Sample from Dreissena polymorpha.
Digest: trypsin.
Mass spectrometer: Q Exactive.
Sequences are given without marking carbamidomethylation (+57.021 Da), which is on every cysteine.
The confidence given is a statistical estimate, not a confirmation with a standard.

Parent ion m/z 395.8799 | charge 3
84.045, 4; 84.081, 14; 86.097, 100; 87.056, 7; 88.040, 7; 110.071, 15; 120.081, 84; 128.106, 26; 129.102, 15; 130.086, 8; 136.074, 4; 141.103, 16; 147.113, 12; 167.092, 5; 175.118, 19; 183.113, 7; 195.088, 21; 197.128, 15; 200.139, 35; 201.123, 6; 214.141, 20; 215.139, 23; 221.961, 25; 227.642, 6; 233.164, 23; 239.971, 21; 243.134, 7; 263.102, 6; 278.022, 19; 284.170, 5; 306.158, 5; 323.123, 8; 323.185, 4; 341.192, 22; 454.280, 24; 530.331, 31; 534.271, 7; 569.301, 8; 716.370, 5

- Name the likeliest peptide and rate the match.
  NLELFDIGHK (prob. 99%)

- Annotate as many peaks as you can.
  84.045 [imm(E-H2O)], 84.081 [imm(K-NH3)], 86.097 [imm(L/I)], 87.056 [a1], 88.040 [imm(D)], 110.071 [imm(H)], 120.081 [imm(F)], 129.102 [y1-H2O], 130.086 [y1-NH3], 147.113 [y1], 167.092 [int(GH-CO)], 195.088 [int(GH)], 200.139 [a2], 215.139 [int(LE-CO)], 227.642 [y4++], 243.134 [int(LE)], 263.102 [int(FD)], 284.170 [y2], 341.192 [y3], 454.280 [y4], 569.301 [y5], 716.370 [y6]

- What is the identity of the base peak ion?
  That's imm(L/I) at m/z 86.097, in other words the immonium ion of leucine or isoleucine.

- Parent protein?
  Sushi, von Willebrand factor type A, EGF and pentraxin domain-containing protein 1 (DPMN_082738, A0A9D3Y9T2), residues 2096 to 2105.

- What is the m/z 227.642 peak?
  Assignment for m/z 227.642: y4++, i.e. the last 4 residues (IGHK), charge 2+.